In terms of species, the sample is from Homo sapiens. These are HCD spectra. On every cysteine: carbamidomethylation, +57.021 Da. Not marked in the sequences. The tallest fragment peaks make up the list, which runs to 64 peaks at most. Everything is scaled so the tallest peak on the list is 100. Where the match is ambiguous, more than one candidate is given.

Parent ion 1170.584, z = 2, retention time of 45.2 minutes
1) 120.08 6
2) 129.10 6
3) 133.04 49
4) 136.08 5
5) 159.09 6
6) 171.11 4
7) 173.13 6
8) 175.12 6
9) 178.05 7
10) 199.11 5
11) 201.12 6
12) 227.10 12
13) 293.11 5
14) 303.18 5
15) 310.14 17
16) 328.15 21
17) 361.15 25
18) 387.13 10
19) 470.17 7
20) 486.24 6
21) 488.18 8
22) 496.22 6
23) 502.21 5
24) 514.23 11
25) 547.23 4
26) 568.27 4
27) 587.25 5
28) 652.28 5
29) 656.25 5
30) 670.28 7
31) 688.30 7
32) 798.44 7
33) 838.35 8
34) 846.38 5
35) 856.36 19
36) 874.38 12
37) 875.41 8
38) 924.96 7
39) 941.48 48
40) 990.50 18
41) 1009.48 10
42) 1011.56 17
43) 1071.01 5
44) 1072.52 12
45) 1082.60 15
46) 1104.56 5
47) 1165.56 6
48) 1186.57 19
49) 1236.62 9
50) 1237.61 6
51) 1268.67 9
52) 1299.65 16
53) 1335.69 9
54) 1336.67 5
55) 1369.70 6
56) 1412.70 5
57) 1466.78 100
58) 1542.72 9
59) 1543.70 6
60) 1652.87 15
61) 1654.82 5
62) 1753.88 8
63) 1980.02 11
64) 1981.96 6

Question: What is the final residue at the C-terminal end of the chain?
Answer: The residue is leucine or isoleucine (L/I).

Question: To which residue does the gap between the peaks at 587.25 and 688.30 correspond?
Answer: The spacing comes out at 101.05. That corresponds to threonine (T), residue mass 101.05.

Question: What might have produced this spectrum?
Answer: {"SLCPETWPTWAGRPQDGVAVL": "99%"}

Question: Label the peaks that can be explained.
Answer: {"y8": 798.44, "y10 +GR": 1011.56, "y11 +A": 1082.60, "y12 +W": 1268.67, "y13 +T": 1369.70, "y14 +P": 1466.78, "y15 +W": 1652.87, "y16 +T": 1753.88, "y18 +PE": 1980.02, "y18(2+)": 990.50, "b2 +SL": 201.12, "b3 +C": 361.15, "b5 +PE": 587.25, "b6 +T": 688.30, "b7 +W": 874.38, "b13": 1542.72, "b6-18": 670.28, "b7-18": 856.36, "b15-18(2+)": 875.41, "a2": 173.13, "a7": 846.38, "int VA": 171.11, "int PT": 199.11, "int PE": 227.10, "int PET-18": 310.14, "int PET": 328.15, "int CPE": 387.13, "int TWPT": 486.24, "int CPET": 488.18, "int PETW": 514.23, "int PQDGVA": 568.27, "Imm-C(cam)": 133.04, "Imm-W": 159.09}

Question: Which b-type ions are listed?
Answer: b2, b3, b5, b6, b7 and b13.